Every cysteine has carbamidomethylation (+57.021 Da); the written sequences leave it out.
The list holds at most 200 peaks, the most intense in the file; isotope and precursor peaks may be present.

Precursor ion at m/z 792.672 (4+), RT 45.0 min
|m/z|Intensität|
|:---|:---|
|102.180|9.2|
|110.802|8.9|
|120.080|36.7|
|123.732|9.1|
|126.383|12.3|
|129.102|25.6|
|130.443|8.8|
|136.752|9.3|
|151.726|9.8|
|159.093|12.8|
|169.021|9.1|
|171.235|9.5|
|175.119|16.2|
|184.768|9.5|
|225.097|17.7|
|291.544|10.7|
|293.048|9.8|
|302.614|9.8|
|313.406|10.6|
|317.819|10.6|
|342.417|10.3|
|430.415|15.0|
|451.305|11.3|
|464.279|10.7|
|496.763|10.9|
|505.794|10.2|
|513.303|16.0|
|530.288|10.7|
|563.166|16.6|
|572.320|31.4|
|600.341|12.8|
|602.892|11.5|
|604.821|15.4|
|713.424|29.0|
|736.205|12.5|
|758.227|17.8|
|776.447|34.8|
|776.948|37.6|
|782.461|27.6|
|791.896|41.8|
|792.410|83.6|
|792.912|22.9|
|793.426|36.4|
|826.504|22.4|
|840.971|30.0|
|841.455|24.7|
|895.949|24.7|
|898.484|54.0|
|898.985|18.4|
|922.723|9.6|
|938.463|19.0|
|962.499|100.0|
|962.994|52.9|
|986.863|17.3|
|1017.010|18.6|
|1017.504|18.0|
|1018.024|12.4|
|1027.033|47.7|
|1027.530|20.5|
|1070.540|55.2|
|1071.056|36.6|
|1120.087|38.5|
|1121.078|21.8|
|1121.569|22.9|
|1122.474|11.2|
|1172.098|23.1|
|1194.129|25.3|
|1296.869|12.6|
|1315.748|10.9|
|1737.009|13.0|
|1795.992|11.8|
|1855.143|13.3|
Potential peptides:
  KDGLVSLLTTSEGADEPQRLQFPLPTAQR: 99%
PTMs: none; Calculated monoisotopic mass: 3166.6622 Da; Share of listed intensity explained: 46%; Bond coverage: 15 of 28; Protein: Galactokinase (GALK1, P51570); Taxon: Homo sapiens; Residues the ladder does not order: K1-V5, G13-A14, P17-Q21, P23-L24, P25-Q28
Marked peaks: 120.080: immonium F; 175.119: y1; 464.279: b9^2; 505.794: b10-H2O^2; 513.303: b5; 572.320: y5; 600.341: b6; 713.424: b7; 776.447: y13^2; 776.948: y13^2 13C; 782.461: y7; 826.504: b8; 840.971: y14^2; 898.484: y15^2; 898.985: y15^2 13C; 962.499: y17^2; 962.994: y17^2 13C; 1027.033: y18^2; 1027.530: y18^2 13C; 1070.540: y19^2; 1120.087: b21^2; 1795.992: y15

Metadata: Source species: Homo sapiens. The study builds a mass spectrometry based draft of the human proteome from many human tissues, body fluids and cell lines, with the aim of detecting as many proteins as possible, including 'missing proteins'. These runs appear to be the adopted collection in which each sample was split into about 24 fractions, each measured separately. Digestion protease: trypsin. Fragmentation type: HCD.